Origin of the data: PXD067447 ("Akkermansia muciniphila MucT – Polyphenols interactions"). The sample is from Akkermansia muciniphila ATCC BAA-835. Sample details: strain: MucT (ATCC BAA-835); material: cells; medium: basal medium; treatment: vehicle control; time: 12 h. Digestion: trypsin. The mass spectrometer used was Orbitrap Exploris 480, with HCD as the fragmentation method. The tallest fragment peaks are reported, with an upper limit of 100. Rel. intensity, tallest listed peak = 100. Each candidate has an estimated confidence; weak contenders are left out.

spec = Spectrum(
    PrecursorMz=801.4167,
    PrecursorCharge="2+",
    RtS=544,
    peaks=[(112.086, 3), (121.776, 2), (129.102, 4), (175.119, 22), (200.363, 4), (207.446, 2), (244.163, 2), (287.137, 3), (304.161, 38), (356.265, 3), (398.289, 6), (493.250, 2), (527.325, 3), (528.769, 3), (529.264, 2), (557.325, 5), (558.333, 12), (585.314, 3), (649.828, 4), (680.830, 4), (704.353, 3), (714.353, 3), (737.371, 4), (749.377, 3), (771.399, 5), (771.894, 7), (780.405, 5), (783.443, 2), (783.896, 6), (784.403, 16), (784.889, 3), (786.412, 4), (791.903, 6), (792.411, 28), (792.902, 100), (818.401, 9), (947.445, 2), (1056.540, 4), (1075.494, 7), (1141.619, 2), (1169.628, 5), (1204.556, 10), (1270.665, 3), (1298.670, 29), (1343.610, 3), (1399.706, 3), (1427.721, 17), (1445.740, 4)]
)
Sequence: KIREQENSALEER, high
Molecular formula: C65H112N22O25; Monoisotopic mass: 1600.8169 Da; Share of listed intensity explained: 76%; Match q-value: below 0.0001; Source protein: Carboxyl-terminal protease (Amuc_1631, B2UM07); Location: 643-655; Precursor neutral mass: 1600.819 Da; Order taken from the database: none
Matched peaks: [(112.086, "imm. R-NH3"), (175.119, "y1+"), (287.137, "y2-NH3+"), (304.161, "y2+"), (398.289, "b3+"), (493.250, "b8++"), (527.325, "b4+"), (528.769, "b9++"), (529.264, "y4-NH3+"), (585.314, "b10++"), (649.828, "b11++"), (680.830, "y11++"), (704.353, "y6+"), (714.353, "b12++"), (737.371, "y12++"), (792.411, "precursor-H2O++"), (792.902, "precursor-NH3++"), (818.401, "y7+"), (947.445, "y8+"), (1056.540, "b9+"), (1075.494, "y9+"), (1169.628, "b10+"), (1204.556, "y10+"), (1298.670, "b11+"), (1343.610, "y11-NH3+"), (1427.721, "b12+")]